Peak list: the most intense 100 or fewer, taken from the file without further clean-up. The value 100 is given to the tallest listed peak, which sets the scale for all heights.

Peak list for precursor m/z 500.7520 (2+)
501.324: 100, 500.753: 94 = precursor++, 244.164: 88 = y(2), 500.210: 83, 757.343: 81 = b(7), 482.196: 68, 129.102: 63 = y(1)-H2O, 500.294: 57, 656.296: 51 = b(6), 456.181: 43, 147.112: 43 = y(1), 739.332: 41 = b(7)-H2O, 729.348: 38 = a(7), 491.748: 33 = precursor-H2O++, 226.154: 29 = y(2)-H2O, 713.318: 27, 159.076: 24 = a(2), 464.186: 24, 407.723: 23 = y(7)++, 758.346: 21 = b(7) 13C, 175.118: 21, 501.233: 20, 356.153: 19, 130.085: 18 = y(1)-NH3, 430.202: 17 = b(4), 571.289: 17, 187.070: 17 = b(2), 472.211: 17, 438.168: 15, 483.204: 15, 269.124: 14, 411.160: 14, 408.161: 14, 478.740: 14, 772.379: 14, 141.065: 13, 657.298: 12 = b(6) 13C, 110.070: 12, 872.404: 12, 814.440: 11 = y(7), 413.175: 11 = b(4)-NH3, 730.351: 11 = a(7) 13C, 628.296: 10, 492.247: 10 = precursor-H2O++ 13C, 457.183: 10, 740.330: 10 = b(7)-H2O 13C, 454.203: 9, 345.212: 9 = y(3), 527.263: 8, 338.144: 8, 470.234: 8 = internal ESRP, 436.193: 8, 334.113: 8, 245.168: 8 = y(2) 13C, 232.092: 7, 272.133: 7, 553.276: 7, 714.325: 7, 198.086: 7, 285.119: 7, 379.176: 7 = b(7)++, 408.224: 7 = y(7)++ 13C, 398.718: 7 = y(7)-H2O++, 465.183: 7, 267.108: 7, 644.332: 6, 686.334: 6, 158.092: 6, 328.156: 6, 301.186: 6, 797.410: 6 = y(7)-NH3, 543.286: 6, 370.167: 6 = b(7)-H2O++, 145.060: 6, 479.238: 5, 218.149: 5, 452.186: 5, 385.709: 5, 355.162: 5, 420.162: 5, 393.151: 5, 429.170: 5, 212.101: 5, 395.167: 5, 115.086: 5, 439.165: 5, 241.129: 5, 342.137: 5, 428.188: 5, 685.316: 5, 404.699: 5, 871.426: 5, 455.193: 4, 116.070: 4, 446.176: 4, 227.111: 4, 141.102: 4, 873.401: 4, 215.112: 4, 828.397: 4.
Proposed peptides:
* GESRPETPK 99%
Explained intensity: 47% | From protein: Nipped-B-like protein (NIPBL, Q6KC79) | Neutral mass: 999.489 Da | Residues whose order the peaks leave open: G1-E2, S3-R4, P5-E6

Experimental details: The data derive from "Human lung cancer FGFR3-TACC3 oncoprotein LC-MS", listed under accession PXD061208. Biological source: Homo sapiens. Sample conditions: strain: A549; material: cell lysate immunoprecipitate; extract: anti-FLAG immunoprecipitation. Cleaved with trypsin. Note that the data were acquired on Orbitrap Exploris 480 with HCD fragmentation.